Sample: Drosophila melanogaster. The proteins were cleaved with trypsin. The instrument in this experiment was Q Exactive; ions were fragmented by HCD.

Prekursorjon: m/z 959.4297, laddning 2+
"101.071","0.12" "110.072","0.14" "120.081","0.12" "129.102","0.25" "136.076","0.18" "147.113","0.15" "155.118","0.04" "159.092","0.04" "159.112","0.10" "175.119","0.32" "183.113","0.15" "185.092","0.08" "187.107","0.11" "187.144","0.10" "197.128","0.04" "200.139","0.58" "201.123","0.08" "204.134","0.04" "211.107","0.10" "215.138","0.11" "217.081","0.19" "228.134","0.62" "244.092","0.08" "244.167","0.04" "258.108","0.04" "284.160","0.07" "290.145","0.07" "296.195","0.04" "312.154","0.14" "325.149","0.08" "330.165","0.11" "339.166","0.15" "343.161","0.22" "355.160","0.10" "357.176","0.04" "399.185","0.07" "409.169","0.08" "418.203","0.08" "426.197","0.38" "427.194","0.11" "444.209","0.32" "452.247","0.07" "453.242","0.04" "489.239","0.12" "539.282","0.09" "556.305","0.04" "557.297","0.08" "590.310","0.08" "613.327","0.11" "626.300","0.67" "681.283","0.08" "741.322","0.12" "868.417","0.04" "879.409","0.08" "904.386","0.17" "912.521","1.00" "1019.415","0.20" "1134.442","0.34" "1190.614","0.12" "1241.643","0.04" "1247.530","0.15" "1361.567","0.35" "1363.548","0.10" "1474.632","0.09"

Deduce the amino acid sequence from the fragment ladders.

Converting the precursor at m/z 959.4297 (2+) to neutral mass gives 1916.845 Da.

y ions read from the C-terminal end; the starting point is water plus a proton (19.018):
y1 175.119: +156.101 = R
y2 290.145: +115.026 = D
y3 418.203: +128.058 = Q
y4 489.239: +71.036 = A
y5 626.300: +137.061 = H
y6 741.322: +115.022 = D
y7 904.386: +163.064 = Y
y8 1019.415: +115.029 = D
y9 1134.442: +115.027 = D
y10 1247.530: +113.088 = L/I
y11 1361.567: +114.037 = N
What is left from the last y ion to MH+: 556.29 = residues not identified by this step

Start at 1.007 (a proton) and follow the b series from the N-terminus:
b2 228.134: +227.127 = possibly A + R, or L/I + N, or Q + V (order not shown)
b3 343.161: +115.027 = D
b4 444.209: +101.048 = T
b5 557.297: +113.088 = L/I

Putting the steps together: <227.127>DTLNLDDYDHAQDR. This is not a full sequence. Any L could be I.

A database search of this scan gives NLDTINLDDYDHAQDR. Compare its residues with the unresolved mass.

NL weighs 227.127, for the gap of 227.127.
Peptide mass: 1916.850 Da (calculated).

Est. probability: 99%
Peak labels: y1 = 175.119 | y2 = 290.145 | y3 = 418.203 | y4 = 489.239 | y5 = 626.300 | y6 = 741.322 | y7 = 904.386 | y8 = 1019.415 | y9 = 1134.442 | y10 = 1247.530 | y11 = 1361.567 | y11++ = 681.283 | b2 = 228.134 | b3 = 343.161 | b4 = 444.209 | b5 = 557.297 | b2-NH3 = 211.107 | b3-H2O = 325.149 | b4-H2O = 426.197 | b5-H2O = 539.282 | a2 = 200.139 | int(TI-CO) = 187.144 | int(TI-H2O) = 197.128 | int(TI) = 215.138 | int(DT) = 217.081 | int(QD) = 244.092 | int(LDT-H2O) = 312.154 | int(LDT) = 330.165 | immonium Q = 101.071 | immonium H = 110.072 | immonium Y = 136.076